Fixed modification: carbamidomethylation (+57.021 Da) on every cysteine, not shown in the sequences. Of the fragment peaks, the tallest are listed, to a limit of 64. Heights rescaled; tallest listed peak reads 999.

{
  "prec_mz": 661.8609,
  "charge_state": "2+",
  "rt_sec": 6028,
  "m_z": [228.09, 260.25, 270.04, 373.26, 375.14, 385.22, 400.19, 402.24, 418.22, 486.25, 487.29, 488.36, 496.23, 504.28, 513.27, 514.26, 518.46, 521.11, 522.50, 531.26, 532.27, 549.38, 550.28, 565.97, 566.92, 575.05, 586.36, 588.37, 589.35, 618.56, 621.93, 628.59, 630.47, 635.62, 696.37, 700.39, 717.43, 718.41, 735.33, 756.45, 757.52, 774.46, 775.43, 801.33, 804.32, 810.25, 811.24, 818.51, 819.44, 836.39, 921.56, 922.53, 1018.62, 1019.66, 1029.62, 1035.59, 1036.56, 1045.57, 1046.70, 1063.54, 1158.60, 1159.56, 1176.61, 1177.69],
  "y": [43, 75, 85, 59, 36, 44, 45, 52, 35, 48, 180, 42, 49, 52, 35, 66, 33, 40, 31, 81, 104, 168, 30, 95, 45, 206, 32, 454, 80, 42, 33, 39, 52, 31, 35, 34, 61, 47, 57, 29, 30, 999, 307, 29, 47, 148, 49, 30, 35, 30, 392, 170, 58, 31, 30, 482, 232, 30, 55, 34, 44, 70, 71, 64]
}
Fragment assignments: 270.04 b_3-H2O | 373.26 y_3 | 385.22 b_4-NH3 | 402.24 b_4 | 487.29 y_4 | 488.36 y_4 iso1 | 531.26 b_5-H2O | 532.27 b_5-NH3 | 549.38 b_5 | 550.28 b_5 iso1 | 565.97 y_9-H2O 2+ | 575.05 y_9 2+ | 588.37 y_5 | 589.35 y_5 iso1 | 717.43 b_6-H2O | 735.33 b_6 | 756.45 y_6-H2O | 757.52 y_6-NH3 | 774.46 y_6 | 775.43 y_6 iso1 | 819.44 b_7-NH3 | 836.39 b_7 | 921.56 y_7 | 922.53 y_7 iso1 | 1018.62 y_8-NH3 | 1019.66 y_8-NH3 iso1 | 1035.59 y_8 | 1036.56 y_8 iso1 | 1045.57 b_9-H2O | 1063.54 b_9 | 1158.60 b_10-H2O | 1159.56 b_10-NH3 | 1176.61 b_10 | 1177.69 b_10 iso1
What it could be:
1. SSINFWTNLIK | 0.99
Modifications: none | Chemical formula: C62H95N15O17 | Error: +3.2 ppm | Share of listed intensity explained: 78% | Backbone bonds with an ion: 9 of 10 | Protein's organism: Mesomycoplasma hyopneumoniae

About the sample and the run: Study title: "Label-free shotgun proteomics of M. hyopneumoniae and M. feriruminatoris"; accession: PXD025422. Species in the dataset: Mesomycoplasma hyopneumoniae 232 and Mycoplasma feriruminatoris. Digestion: trypsin. Which instrument and fragmentation? LTQ Orbitrap Velos and CID. Fragment m/z values are accurate only to about 0.5.